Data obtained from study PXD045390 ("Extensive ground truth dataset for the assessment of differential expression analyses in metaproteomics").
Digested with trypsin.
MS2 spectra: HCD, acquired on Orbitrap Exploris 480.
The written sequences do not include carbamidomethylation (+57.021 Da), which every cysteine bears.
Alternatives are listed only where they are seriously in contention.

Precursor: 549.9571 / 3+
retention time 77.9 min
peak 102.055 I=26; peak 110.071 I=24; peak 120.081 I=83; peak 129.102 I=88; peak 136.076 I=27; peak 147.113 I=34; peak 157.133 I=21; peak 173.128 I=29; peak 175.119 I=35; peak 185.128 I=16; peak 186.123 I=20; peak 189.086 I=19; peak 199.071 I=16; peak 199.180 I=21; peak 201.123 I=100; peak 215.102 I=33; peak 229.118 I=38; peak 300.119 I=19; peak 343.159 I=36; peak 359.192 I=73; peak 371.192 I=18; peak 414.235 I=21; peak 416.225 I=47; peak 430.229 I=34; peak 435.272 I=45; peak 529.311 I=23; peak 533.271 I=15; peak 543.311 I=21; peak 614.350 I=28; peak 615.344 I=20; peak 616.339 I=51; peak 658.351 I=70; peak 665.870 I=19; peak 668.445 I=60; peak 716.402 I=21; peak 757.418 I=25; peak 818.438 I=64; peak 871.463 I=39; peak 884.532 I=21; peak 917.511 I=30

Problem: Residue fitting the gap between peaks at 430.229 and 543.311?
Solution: The observed gap, 113.082, agrees with the residue mass of leucine or isoleucine (L/I), 113.084.

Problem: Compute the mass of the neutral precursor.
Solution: With 1.00728 as the proton mass, (m/z − 1.00728) × 3 = 1646.849 Da.

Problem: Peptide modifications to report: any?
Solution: No, there is none to report.

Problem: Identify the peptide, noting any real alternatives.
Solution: ESTVADKVGFALAPDK
Confidence: firm, 99%

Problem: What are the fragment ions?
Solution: 102.06 = a(1) | 120.08 = immonium F | 129.10 = y(1)-H2O | 147.11 = y(1) | 189.09 = a(2) | 199.07 = b(2)-H2O | 300.12 = b(3)-H2O | 359.19 = y(3) | 414.24 = VADK internal | 430.23 = y(4) | 543.31 = y(5) | 614.35 = y(6) | 616.34 = y(12)^2 | 665.87 = y(13)^2 | 716.40 = y(14)^2 | 818.44 = y(8) | 917.51 = y(9)
Probable second peptide in the scan: DINVEIPSGR, charge 2, m/z 550.29; its peaks: 175.12 = y(1) | 229.12 = b(2) | 343.16 = b(3) | 416.23 = y(4) | 529.31 = y(5) | 658.35 = y(6) | 757.42 = y(7) | 871.46 = y(8)